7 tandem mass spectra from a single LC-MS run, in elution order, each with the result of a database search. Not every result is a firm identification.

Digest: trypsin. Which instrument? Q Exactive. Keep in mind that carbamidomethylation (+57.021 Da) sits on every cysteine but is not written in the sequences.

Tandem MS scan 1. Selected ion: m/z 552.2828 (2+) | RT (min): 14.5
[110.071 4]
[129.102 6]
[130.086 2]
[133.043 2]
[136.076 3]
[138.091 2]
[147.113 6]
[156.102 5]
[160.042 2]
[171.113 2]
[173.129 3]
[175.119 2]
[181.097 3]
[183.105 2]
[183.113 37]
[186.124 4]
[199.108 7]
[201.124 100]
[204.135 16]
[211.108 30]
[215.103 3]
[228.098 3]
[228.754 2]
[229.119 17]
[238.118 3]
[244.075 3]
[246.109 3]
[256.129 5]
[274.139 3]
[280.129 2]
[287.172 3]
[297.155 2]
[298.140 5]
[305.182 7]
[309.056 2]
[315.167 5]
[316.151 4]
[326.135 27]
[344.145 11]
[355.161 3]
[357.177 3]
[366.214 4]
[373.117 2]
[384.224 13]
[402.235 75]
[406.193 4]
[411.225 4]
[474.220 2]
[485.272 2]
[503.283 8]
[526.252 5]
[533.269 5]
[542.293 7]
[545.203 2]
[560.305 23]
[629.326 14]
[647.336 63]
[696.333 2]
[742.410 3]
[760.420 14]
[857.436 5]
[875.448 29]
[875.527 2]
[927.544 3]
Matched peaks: y1 = 147.113, y2 = 204.135, y3 = 305.182, y4 = 402.235, y5 = 503.283, y6 = 560.305, y7 = 647.336, y8 = 760.420, y9 = 875.448, b2 = 229.119, b3 = 344.145, y1-H2O = 129.102, y1-NH3 = 130.086, y2-H2O = 186.124, y3-H2O = 287.172, y4-H2O = 384.224, y5-H2O = 485.272, y6-H2O = 542.293, y7-H2O = 629.326, y7-H2O^2 = 315.167, y8-H2O = 742.410, y9-H2O = 857.436, b2-H2O = 211.108, b3-H2O = 326.135, b5-H2O = 526.252, a2 = 201.124, a3 = 316.151, internal-TP-CO = 171.113, internal-TP-H2O = 181.097, internal-TP = 199.108, internal-VD = 215.103, internal-SGT-H2O = 228.098, internal-GTP-H2O = 238.118, internal-SGT = 246.109, internal-GTP = 256.129, internal-GTPT = 357.177
Peptide call: EVDLSGTPTGK
P(correct): 99%
Alternative assignments: none
Modifications: none; Molecular formula: C46H78N12O19; Monoisotopic mass: 1102.5506 Da; Mass error: +0.4 ppm

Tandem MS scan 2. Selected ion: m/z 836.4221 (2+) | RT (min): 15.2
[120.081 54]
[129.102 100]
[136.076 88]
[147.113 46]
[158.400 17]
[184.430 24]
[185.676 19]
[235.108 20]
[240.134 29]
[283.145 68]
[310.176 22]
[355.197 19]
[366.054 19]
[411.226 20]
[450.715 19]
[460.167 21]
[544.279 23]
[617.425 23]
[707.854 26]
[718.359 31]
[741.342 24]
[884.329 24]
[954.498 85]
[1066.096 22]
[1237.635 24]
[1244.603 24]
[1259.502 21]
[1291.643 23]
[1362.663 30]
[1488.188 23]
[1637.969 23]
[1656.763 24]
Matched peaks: y1 = 147.113, y2 = 310.176, y4 = 544.279, y8 = 954.498, y12^2 = 707.854, b6 = 718.359, b11 = 1291.643, b12 = 1362.663, y1-H2O = 129.102, b2-H2O = 240.134, internal-KPE = 355.197, internal-PEIA = 411.226, Imm-Y = 136.076
Peptide call: KETACKPEIAYAYK
P(correct): 90%
Alternative assignments: none
Modifications: only the fixed ones; Molecular formula: C75H118N18O23S; Monoisotopic mass: 1670.8338 Da; Mass error: -2.5 ppm

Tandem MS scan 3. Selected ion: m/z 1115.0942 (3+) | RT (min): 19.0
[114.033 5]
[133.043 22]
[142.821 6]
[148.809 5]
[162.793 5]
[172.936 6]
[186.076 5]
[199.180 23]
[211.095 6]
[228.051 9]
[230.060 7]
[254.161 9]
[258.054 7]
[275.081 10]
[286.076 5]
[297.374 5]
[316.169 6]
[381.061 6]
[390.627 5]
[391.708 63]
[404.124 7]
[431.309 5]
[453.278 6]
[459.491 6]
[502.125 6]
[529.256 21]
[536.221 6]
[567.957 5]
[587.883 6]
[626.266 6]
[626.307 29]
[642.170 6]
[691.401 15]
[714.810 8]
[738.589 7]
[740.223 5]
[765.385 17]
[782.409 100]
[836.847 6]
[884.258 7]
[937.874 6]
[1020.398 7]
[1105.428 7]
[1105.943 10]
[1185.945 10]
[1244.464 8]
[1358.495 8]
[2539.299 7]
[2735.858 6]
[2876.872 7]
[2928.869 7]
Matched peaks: y4 = 529.256, y6 = 782.409, y6^2 = 391.708, y11^2 = 714.810, y13^2 = 836.847, y15^2 = 937.874, y18^2 = 1105.428, y6-NH3 = 765.385, a2 = 199.180, internal-PR = 254.161, internal-CN = 275.081, internal-CNE = 404.124, Imm-C(cam) = 133.043
Peptide call: LLCNEDNDCGDYSDEDNCEQDPRPPCR
P(correct): 60%
Alternative assignments: none

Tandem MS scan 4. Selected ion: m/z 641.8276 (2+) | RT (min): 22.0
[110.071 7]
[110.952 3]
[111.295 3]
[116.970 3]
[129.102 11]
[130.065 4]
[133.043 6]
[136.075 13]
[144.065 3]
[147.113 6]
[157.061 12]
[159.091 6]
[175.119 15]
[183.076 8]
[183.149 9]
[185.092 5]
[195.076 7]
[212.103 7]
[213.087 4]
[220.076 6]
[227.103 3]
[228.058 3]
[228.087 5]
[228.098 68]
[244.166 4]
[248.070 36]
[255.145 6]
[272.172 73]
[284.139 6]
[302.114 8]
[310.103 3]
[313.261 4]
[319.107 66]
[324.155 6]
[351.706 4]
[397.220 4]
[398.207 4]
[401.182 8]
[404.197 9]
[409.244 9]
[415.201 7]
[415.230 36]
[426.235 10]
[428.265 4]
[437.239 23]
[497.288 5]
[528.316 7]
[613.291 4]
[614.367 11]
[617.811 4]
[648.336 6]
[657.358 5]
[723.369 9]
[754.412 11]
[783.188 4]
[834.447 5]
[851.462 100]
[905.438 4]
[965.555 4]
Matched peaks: y1 = 147.113, y4 = 415.230, y5 = 528.316, y6 = 657.358, y7 = 754.412, y8 = 851.462, y8^2 = 426.235, b2 = 248.070, b3 = 319.107, y1-H2O = 129.102, y4-H2O = 397.220, y4-NH3 = 398.207, a2 = 220.076, internal-PN = 212.103, internal-PE = 227.103, internal-PPE = 324.155, internal-LPPE = 437.239, internal-PPELPN = 648.336, Imm-C(cam) = 133.043
Peptide call: SCALPPELPNGK
P(correct): 99%
Alternative assignments: none
Modifications: only the fixed ones; Molecular formula: C55H91N15O18S; Monoisotopic mass: 1281.6387 Da; Mass error: +1.5 ppm

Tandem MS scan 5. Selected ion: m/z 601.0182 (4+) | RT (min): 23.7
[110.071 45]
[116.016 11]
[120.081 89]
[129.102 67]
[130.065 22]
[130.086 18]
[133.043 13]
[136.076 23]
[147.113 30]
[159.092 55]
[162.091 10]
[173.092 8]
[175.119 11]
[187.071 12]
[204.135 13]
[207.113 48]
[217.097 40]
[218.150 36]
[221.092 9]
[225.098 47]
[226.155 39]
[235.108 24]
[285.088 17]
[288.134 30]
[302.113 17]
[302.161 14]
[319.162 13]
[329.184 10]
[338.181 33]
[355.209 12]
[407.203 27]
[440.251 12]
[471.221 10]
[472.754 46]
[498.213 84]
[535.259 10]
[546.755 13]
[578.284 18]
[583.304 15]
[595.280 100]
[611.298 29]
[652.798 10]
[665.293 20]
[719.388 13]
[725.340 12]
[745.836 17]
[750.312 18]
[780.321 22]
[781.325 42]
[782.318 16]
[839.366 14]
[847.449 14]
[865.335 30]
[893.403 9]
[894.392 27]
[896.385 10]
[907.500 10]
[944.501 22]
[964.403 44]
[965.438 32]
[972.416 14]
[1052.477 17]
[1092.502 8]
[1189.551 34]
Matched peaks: y1 = 147.113, y2 = 218.150, y6 = 750.312, y7 = 865.335, y8 = 964.403, y9 = 1092.502, y9^2 = 546.755, y10 = 1189.551, y10^2 = 595.280, y11^2 = 652.798, y12^2 = 745.836, b2 = 225.098, b3 = 338.181, b4 = 498.213, b5 = 611.298, b6 = 725.340, y1-H2O = 129.102, y1-NH3 = 130.086, y3-H2O = 329.184, a5 = 583.304, internal-GE = 187.071, internal-PK = 226.155, internal-WD = 302.113, internal-DPKV = 440.251, Imm-H = 110.071, Imm-C(cam) = 133.043, Imm-W = 159.092
Peptide call: HSICINGEWDPKVDCNEEAK
P(correct): 99%
Alternative assignments: none
Modifications: only the fixed ones; Molecular formula: C100H153N29O36S2; Monoisotopic mass: 2400.0474 Da; Mass error: -1.6 ppm

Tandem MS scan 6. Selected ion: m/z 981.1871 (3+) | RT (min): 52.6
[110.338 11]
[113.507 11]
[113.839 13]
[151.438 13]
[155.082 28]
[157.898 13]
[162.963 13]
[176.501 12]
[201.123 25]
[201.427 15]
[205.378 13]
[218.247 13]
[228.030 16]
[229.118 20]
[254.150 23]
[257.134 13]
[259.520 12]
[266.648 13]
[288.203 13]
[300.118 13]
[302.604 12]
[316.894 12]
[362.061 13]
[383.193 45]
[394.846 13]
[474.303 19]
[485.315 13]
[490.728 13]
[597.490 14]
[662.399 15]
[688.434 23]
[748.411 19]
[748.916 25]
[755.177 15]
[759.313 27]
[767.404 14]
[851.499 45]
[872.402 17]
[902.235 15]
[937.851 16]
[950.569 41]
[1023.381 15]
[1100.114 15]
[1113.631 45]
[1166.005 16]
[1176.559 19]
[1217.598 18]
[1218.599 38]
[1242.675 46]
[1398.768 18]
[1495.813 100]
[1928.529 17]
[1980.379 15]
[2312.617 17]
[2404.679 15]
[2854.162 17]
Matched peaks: y2 = 288.203, y4 = 474.303, y6 = 688.434, y7 = 851.499, y8 = 950.569, y9 = 1113.631, y10 = 1242.675, y12 = 1398.768, y13 = 1495.813, y13^2 = 748.411, b2 = 229.118, b8-H2O = 759.313, b9-H2O = 872.402, a2 = 201.123, internal-PG = 155.082, internal-PGV = 254.150, internal-PGVE = 383.193, y13^2 M+1 = 748.916
Peptide call: EVTSESGSIVVSGLTPGVEYVYTISVLR
P(correct): 90%
Alternative assignments: none
Modifications: none; Molecular formula: C131H213N31O45; Monoisotopic mass: 2940.5332 Da; Mass error: +2.1 ppm

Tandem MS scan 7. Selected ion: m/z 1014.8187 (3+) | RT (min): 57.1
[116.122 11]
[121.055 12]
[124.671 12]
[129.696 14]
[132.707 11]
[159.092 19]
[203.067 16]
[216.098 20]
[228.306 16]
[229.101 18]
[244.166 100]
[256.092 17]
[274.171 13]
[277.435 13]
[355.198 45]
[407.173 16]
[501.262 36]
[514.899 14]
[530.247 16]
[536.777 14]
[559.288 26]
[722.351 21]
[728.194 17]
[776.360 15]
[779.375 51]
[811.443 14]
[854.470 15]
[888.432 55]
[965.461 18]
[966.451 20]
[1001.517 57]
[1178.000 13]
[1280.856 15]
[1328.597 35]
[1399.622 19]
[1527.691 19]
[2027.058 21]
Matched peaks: y2 = 244.166, y4 = 559.288, y5 = 722.351, y6 = 779.375, y7 = 965.461, y10 = 1328.597, y11 = 1399.622, y12 = 1527.691, b2 = 229.101, b5 = 530.247, b9 = 888.432, b10 = 1001.517, y3-H2O = 355.198, internal-DS = 203.067, internal-SQ = 216.098, internal-WGY = 407.173, Imm-W = 159.092
Peptide call: MPMGLSTGLIADSQIQASEFWGYWEPK
P(correct): 90%
Alternative assignments: none
Modifications: none; Molecular formula: C139H204N32O41S2; Monoisotopic mass: 3041.4303 Da; Mass error: +1.3 ppm